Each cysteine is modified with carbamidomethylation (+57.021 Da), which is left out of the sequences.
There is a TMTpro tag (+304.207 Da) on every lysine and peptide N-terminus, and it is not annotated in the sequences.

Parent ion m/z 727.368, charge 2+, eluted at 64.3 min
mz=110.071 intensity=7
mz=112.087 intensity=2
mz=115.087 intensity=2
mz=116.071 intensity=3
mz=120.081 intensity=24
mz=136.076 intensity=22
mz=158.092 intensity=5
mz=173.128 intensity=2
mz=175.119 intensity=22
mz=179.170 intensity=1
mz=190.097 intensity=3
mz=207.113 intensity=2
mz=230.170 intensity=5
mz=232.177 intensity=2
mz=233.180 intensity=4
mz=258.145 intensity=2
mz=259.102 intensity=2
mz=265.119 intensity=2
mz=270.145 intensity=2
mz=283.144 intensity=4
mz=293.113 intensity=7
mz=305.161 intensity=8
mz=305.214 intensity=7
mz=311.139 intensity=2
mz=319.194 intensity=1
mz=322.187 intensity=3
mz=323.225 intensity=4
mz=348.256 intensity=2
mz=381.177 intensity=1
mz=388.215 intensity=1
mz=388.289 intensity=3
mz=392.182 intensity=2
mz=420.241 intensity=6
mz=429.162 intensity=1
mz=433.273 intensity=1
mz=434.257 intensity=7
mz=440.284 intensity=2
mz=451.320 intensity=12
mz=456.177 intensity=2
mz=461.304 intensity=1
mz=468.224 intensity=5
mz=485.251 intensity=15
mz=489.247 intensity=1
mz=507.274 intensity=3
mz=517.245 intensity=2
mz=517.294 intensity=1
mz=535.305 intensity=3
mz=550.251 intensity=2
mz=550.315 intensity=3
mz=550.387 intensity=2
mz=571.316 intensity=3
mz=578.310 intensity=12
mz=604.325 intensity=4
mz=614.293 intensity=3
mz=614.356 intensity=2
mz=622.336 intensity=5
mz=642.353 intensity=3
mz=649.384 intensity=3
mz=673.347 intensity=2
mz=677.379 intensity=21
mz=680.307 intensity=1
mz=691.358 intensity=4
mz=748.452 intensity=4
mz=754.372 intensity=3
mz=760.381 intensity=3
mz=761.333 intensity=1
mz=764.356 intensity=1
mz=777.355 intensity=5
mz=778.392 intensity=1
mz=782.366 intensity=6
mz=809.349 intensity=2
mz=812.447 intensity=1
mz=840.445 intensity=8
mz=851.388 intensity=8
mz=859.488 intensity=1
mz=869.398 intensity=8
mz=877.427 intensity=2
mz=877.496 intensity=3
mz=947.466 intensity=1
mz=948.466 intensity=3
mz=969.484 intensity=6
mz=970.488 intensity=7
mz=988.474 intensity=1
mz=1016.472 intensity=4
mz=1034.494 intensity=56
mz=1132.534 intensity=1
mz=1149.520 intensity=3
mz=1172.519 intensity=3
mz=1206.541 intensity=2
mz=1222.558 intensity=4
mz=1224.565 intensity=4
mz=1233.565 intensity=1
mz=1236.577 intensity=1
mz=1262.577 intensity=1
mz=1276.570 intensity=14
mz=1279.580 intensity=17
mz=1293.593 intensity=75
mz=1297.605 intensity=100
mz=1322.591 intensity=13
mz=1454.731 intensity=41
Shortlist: {"DSAVYEYFR": 0.99}
Theoretical neutral mass: 1452.7210 Da; Intensity explained: 35%; Bond coverage: 8 of 8; Source protein: Glutamate receptor ionotropic, delta-1 (Grid1, Q62640); Residues: 684-692; Species: Rattus norvegicus; Observed mass: 1452.721 Da; Stretches of unproven order: none
Ion assignments:
112.087: immonium R-NH3
120.081: immonium F
136.076: immonium Y
158.092: y1-NH3
175.119: y1
258.145: int SAV
305.161: y2-NH3
305.214: intact tag
322.187: y2
392.182: int VYE
420.241: b1
456.177: int YEY
468.224: y3-NH3
485.251: y3
507.274: b2
550.315: a3
578.310: b3
614.293: y4
649.384: a4
677.379: b4
777.355: y5
812.447: a5
840.445: b5
947.466: y7
969.484: b6
1034.494: y8

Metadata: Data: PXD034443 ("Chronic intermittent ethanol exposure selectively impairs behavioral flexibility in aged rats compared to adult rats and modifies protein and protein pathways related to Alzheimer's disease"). Sampled organism(s): Rattus norvegicus. Sample details: material: hippocampus; time: aged (70 weeks old at start); tmt mix: ethanol gavage and water gavage rats; fraction: 22. Digestion was done with trypsin. Acquisition instrument: Q Exactive HF.